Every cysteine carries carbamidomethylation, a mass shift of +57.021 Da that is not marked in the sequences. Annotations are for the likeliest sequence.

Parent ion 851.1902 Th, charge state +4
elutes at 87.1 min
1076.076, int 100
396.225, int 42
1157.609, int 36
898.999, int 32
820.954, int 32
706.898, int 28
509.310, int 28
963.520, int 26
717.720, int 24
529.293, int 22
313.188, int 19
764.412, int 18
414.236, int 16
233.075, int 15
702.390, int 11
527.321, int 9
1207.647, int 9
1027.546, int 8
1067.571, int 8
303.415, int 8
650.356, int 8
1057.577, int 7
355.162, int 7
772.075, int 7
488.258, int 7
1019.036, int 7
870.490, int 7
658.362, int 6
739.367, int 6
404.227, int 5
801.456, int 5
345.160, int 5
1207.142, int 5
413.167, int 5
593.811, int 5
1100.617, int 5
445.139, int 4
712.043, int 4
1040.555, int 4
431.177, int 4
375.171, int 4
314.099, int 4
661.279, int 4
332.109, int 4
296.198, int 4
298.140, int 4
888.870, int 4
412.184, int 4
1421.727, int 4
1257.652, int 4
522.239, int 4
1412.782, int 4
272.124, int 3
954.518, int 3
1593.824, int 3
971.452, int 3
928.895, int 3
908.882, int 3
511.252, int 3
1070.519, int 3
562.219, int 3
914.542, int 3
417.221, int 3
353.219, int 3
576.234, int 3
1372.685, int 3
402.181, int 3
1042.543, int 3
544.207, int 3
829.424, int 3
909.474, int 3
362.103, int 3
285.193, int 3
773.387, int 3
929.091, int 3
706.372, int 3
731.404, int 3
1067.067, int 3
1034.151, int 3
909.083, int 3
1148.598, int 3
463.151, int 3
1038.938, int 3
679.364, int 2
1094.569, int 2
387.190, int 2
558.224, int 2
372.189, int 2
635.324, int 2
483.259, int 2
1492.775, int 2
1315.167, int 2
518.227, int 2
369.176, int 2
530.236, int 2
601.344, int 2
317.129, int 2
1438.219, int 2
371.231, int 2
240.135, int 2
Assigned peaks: 285.19 [a3]; 313.19 [b3]; 314.10 [internal DDT-H2O]; 332.11 [internal DDT]; 355.16 [internal PQE]; 362.10 [internal MDD]; 396.23 [b4-H2O]; 404.23 [y4]; 412.18 [internal PQEG]; 414.24 [b4]; 431.18 [internal DDTV]; 463.15 [internal MDDT]; 509.31 [b5-H2O]; 511.25 [internal PQEGV]; 518.23 [internal YPQE]; 527.32 [b5]; 529.29 [y10(2+)]; 593.81 [y11(2+)]; 650.36 [y12(2+)]; 658.36 [b6]; 706.90 [y13(2+)]; 717.72 [y20(3+)]; 764.41 [y14(2+)]; 772.08 [y21(3+)]; 773.39 [b7]; 820.95 [y15(2+)]; 870.49 [y16(2+)]; 899.00 [y17(2+)]; 954.52 [y18-H2O(2+)]; 963.52 [y18(2+)]; 971.45 [b9-H2O]; 1019.04 [y19-NH3(2+)]; 1027.55 [y19(2+)]; 1040.56 [y10-NH3]; 1057.58 [y10]; 1067.07 [y20-H2O(2+)]; 1067.57 [y20-NH3(2+)]; 1070.52 [b10-H2O]; 1076.08 [y20(2+)]; 1148.60 [y21-H2O(2+)]; 1157.61 [y21(2+)]; 1207.14 [y22(2+)]; 1207.65 [y22(2+) M+1]; 1372.69 [y25(2+)]; 1412.78 [y13]; 1438.22 [y26(2+)]
Peptide call: (+43.01)-GVLTLMDDTVYPQEGVLDLLEPGLRTETGAR
Confidence: 0.85
Other candidates: none in contention
Formula: C147H241N39O51S; Monoisotopic mass: 3400.7184 Da; Intensity explained: 75%; Species: Candidatus Nitrospira; Order not fixed by the main ion series: G1-L3, D8-T9, P22-E27, T28-R31

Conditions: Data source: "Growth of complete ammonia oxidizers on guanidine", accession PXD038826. Species of origin: Candidatus Nitrospira inopinata. The digest was prepared with trypsin. The instrument in this experiment was Q Exactive HF; ions were fragmented by HCD.